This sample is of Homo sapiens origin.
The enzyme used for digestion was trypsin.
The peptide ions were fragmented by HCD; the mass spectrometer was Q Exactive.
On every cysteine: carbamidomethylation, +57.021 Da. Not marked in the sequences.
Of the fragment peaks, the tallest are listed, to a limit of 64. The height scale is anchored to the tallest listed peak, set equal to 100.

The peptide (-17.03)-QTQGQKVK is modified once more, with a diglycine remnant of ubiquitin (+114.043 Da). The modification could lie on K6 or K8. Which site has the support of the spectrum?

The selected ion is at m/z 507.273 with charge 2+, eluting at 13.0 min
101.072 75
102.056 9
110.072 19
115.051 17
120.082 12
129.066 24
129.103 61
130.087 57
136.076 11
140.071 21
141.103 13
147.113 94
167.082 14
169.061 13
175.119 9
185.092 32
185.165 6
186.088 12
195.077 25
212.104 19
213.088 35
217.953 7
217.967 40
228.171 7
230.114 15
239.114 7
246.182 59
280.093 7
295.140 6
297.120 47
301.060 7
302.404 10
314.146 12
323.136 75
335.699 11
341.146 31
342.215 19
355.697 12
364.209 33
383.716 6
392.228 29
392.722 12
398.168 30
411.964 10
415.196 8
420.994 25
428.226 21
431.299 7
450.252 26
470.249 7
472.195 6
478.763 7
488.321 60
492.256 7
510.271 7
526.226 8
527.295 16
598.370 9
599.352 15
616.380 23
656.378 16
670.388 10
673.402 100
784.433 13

y1+ at 147.113 and y2+ at 246.182 can be explained by K6 but not by K8. Modification site K6, peptide (-17.03)-QTQGQK(+114.04)VK.

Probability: 0.99
Peak labels: {"673.402": "y5+", "147.113": "y1+", "323.136": "b3-H2O+", "101.072": "immonium Q", "129.103": "y1-H2O+", "488.321": "y3+", "246.182": "y2+", "130.087": "y1-NH3+", "213.088": "b2+", "185.092": "a2+", "341.146": "b3+", "398.168": "b4+", "195.077": "b2-H2O+", "616.380": "y4+", "428.226": "internal-GQK(+114.04)", "342.215": "internal-K(+114.04)V", "212.104": "internal-TQ-H2O", "656.378": "y5-NH3+", "527.295": "internal-GQK(+114.04)V", "599.352": "y4-NH3+", "230.114": "internal-TQ", "784.433": "y6-NH3+", "392.722": "y6-NH3++", "186.088": "internal-QG", "314.146": "internal-QGQ", "598.370": "y4-H2O+", "526.226": "b5+", "415.196": "internal-TQGQ", "228.171": "y2-H2O+"}